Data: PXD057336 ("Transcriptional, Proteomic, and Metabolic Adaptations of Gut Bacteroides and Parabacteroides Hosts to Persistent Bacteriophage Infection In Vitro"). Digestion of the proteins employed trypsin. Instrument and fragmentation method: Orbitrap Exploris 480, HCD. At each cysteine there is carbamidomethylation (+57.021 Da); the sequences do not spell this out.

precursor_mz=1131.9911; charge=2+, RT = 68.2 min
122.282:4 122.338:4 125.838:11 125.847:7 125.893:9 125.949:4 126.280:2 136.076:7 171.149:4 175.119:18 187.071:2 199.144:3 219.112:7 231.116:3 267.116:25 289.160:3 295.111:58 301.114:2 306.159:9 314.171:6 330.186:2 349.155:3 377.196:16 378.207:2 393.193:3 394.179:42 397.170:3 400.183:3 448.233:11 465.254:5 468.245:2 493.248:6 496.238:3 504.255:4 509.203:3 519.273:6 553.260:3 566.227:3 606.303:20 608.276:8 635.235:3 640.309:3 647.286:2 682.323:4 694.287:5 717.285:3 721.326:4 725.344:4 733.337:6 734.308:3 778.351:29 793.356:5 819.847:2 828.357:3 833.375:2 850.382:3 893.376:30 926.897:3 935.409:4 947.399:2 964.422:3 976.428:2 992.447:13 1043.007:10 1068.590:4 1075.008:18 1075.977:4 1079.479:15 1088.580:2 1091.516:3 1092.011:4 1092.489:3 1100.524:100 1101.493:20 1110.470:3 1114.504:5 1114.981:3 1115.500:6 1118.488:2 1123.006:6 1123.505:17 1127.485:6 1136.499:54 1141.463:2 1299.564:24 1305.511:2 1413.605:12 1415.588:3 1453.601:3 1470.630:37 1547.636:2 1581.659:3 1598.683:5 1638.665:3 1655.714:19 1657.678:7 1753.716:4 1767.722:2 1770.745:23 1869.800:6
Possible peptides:
1. YMVVDGQGNYGSVDGDSAAAMR - high, 99%
Formula: C93H143N27O35S2 | Error: -0.2 ppm | Share of listed intensity explained: 63% | Backbone bonds with an ion: 20 of 21 | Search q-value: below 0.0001 | Order not fixed by the main ion series: Y1-M2
Fragment assignments: 136.076: immonium Y | 171.149: internal VV-CO | 175.119: y1 | 199.144: internal VV | 231.116: internal MV | 267.116: a2 | 295.111: b2 | 301.114: internal DGQ | 306.159: y2 | 314.171: internal VVD | 330.186: internal MVV | 377.196: y3 | 394.179: b3 | 400.183: internal VDGQ | 448.233: y4 | 465.254: a4 | 493.248: b4 | 519.273: y5 | 606.303: y6 | 608.276: b5 | 647.286: b6-H2O | 721.326: y7 | 778.351: y8 | 793.356: b7 | 819.847: y17-NH3(2+) | 828.357: y17(2+) | 850.382: b8 | 893.376: y9 | 926.897: y19-NH3(2+) | 935.409: y19(2+) | 947.399: b9-NH3 | 964.422: b9 | 976.428: y20-NH3(2+) | 992.447: y10 | 1079.479: y11 | 1118.488: y12-H2O | 1127.485: b10 | 1136.499: y12 | 1299.564: y13 | 1413.605: y14 | 1453.601: y15-NH3 | 1470.630: y15 | 1581.659: y16-NH3 | 1598.683: y16 | 1655.714: y17 | 1657.678: b16 | 1753.716: y18-NH3 | 1770.745: y18 | 1869.800: y19